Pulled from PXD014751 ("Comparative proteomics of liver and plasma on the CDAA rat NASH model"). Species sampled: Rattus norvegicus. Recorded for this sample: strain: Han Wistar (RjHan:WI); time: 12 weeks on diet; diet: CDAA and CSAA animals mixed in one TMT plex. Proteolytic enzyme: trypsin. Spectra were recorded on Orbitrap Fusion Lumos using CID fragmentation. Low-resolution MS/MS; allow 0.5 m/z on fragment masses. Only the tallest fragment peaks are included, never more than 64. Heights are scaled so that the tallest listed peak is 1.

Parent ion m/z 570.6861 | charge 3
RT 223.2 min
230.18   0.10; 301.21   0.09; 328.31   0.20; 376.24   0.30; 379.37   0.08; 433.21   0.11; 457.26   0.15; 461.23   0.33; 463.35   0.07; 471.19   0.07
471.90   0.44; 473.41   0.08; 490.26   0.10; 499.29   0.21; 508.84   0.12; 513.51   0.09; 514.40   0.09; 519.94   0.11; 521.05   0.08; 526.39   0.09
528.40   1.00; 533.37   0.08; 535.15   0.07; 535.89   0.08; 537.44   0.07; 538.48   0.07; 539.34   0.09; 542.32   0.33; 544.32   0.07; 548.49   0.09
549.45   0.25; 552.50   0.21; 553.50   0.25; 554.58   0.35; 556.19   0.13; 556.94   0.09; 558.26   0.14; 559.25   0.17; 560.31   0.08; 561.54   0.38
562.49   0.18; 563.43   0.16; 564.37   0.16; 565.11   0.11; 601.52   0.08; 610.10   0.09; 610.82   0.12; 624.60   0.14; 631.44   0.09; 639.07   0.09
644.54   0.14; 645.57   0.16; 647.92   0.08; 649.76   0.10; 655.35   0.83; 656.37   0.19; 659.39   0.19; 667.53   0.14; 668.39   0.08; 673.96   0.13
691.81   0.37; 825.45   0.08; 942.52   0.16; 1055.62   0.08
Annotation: 558.26 -> y5, 655.35 -> y6, 328.31 -> y6 2+, 825.45 -> y8, 644.54 -> b4, 379.37 -> b5 2+, 942.52 -> b7, 471.90 -> b7 2+, 1055.62 -> b8, 528.40 -> b8 2+, 647.92 -> b11 2+, 639.07 -> b11-H2O 2+, 656.37 -> y6 iso1
Possible sequences:
1) [TMT6plex]-LSTLLQGLPAAIQR 90%
Mods: a TMT 6/10/11-plex tag on the N-terminus; Elemental formula: C74[13C]4H137N20[15N]O21; Precursor error: -2.2 ppm; Backbone bonds with an ion: 7 of 13; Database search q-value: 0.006; Measured neutral mass: 1709.036 Da